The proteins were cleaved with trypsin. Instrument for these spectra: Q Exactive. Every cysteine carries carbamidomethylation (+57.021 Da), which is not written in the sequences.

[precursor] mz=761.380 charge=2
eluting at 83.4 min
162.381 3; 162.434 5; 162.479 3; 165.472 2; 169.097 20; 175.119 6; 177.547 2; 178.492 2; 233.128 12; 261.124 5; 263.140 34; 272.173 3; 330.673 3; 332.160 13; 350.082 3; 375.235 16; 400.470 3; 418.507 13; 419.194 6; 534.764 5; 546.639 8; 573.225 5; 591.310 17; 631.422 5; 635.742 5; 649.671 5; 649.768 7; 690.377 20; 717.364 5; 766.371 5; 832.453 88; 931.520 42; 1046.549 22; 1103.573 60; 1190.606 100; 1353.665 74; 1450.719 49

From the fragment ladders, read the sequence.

The uncharged mass of the precursor at m/z 761.380 (2+) is 1520.745 Da.

The y series goes from the C-terminus, and its starting value is water plus a proton (19.018):
y1 175.119: +156.101 = R
y3 375.235: +200.116 = a mass that would fit L/I + S, or T + V
y5 591.310: +216.075 = a mass that would fit D + T, or E + S
y6 690.377: +99.067 = V
y8 832.453: +142.076 = maybe A + A
y9 931.520: +99.067 = V
y10 1046.549: +115.029 = D
y11 1103.573: +57.024 = G
y12 1190.606: +87.033 = S
y13 1353.665: +163.059 = Y
y14 1450.719: +97.054 = P
Delta (MH+ - last y): 71.03 = A

b series (read from the N-terminus; start 1.007, a proton):
b2 169.097: +168.090 = a mass that would fit A + P
b3 332.160: +163.063 = Y
b4 419.194: +87.034 = S

That gives APYSGDV[142.076 Da]V[216.075 Da][200.116 Da]R; these steps do not settle the rest.

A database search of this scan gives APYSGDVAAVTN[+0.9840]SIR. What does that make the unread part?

142.076 Da is AA, whose residues add up to 142.074.
216.075 Da is TN[+0.9840], whose residues add up to 216.075.
200.116 Da is SI, whose residues add up to 200.116.
Its calculated mass is 1520.747 Da, and the precursor gives 1520.745.

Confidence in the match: very high
What each peak is:
ion	m/z
b(2)	169.097
y(1)	175.119
internal-PY-CO	233.128
internal-PY	261.124
b(3)	332.160
y(3)	375.235
b(4)	419.194
b(6)-H2O	573.225
y(5)	591.310
y(6)	690.377
y(8)	832.453
y(9)	931.520
y(10)	1046.549
y(11)	1103.573
y(12)	1190.606
y(13)	1353.665
y(14)	1450.719